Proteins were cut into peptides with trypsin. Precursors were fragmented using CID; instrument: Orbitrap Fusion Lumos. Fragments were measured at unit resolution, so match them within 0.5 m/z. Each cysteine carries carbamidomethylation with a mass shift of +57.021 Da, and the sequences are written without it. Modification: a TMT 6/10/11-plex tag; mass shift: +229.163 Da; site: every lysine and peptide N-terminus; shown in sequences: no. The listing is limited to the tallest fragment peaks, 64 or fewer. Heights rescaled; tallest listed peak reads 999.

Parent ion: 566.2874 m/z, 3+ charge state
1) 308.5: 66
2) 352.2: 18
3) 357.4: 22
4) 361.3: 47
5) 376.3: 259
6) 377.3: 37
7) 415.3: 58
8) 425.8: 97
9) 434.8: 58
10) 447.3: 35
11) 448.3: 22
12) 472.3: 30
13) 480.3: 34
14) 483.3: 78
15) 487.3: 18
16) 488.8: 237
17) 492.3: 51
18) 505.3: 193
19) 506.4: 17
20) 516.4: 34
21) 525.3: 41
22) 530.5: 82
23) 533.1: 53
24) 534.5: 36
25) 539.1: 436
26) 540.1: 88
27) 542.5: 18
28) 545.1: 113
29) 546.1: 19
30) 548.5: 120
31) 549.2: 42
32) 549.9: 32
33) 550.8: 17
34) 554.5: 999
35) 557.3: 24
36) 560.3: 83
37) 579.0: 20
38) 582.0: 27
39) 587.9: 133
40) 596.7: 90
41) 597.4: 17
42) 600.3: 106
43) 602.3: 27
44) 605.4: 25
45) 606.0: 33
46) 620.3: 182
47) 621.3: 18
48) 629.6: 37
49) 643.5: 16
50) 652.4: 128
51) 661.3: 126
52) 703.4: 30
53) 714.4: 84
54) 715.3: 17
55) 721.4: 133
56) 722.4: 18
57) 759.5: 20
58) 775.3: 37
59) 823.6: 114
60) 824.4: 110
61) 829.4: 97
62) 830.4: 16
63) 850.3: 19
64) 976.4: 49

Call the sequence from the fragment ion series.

The 3+ precursor at m/z 566.2874 corresponds to a neutral mass of 1695.840 Da.

Stepping through the y ions from the C-terminus, beginning from water plus a proton (19.018):
y1 376.3: +357.3 = K(+229.16)
y2 505.3: +129.0 = E
y3 620.3: +115.0 = D
y4 721.4: +101.1 = T
From the final y ion to the full peptide (MH+): 975.4 = unidentified residues

b ions read from the N-terminal end; the starting point is a proton (1.007):
b2 472.3: +471.3 = a gap that may be E + L/I, or N + Q, after taking off the terminal +229.16 (this step gives no order)
b3 600.3: +128.0 = Q
b4 714.4: +114.1 = N
b5 829.4: +115.0 = D
b6 976.4: +147.0 = maybe F, or M(+15.99)

Combined: {471.3}QND{147.0}TDEK. These steps give only the mass of each gap.

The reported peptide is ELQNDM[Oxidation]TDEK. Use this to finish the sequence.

471.3 Da is [TMT6plex]-EL, whose residues add up to 471.290.
147.0 Da is M[Oxidation], whose residues add up to 147.035.
Peptide mass: 1695.839 Da (calculated).

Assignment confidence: confident, 99%
Annotated peaks: y4^2+ = 361.3, y1 = 376.3, y1 iso1 = 377.3, b5^2+ = 415.3, y5-H2O^2+ = 425.8, y5^2+ = 434.8, b2 = 472.3, b6^2+ = 488.8, y6^2+ = 492.3, y2 = 505.3, y2 iso1 = 506.4, b7-H2O^2+ = 530.5, b7^2+ = 539.1, y7^2+ = 549.2, precursor-H2O^3+ = 560.3, b8-H2O^2+ = 587.9, b8^2+ = 596.7, b3 = 600.3, y3-H2O = 602.3, y3 = 620.3, y3 iso1 = 621.3, b9-H2O^2+ = 652.4, y4-H2O = 703.4, b4 = 714.4, b4 iso1 = 715.3, y4 = 721.4, y4 iso1 = 722.4, b5 = 829.4, b5 iso1 = 830.4, b6 = 976.4